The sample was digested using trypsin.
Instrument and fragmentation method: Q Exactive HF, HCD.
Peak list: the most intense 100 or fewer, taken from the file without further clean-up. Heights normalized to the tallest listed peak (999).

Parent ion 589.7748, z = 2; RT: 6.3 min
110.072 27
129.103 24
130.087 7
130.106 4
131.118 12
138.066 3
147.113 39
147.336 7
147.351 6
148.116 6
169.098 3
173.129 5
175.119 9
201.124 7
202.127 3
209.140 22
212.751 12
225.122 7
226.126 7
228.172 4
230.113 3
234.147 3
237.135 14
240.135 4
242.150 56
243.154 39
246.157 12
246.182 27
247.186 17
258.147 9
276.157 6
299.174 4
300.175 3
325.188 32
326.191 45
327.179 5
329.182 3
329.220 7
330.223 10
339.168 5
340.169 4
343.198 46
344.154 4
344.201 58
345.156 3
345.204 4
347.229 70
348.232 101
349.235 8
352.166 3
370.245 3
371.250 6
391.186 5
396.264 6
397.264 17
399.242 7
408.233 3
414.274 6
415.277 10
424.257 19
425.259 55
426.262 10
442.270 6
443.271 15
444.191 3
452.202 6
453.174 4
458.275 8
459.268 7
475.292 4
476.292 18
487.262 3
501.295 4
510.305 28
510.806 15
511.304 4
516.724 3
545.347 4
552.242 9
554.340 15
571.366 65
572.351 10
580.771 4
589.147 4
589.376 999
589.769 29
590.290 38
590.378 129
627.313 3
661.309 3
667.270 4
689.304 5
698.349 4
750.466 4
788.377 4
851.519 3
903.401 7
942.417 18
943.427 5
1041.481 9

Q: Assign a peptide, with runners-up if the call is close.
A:
  HVDEAHVDEK 0.99

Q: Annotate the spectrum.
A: y1 147.113, y2 276.157, y3 391.186, y5 627.313, y6 698.349, y8 942.417, y9 1041.481, b2 237.135, b3 352.166, b5 552.242, b6 689.304, b7 788.377, b8 903.401, b8++ 452.202, b9++ 516.724, y1-H2O 129.103, y1-NH3 130.087, y2-H2O 258.147, a2 209.140, a6 661.309, parent-H2O++ 580.771, Imm-H 110.072, y1-H2O iso1 130.106, y1 iso1 148.116, y8 iso1 943.427

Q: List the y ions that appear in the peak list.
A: y1, y2, y3, y5, y6, y8 and y9.

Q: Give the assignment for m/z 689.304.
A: m/z 689.304, ion b6, the first 6 residues (HVDEAH), charge 1+.

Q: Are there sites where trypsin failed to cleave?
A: None were missed.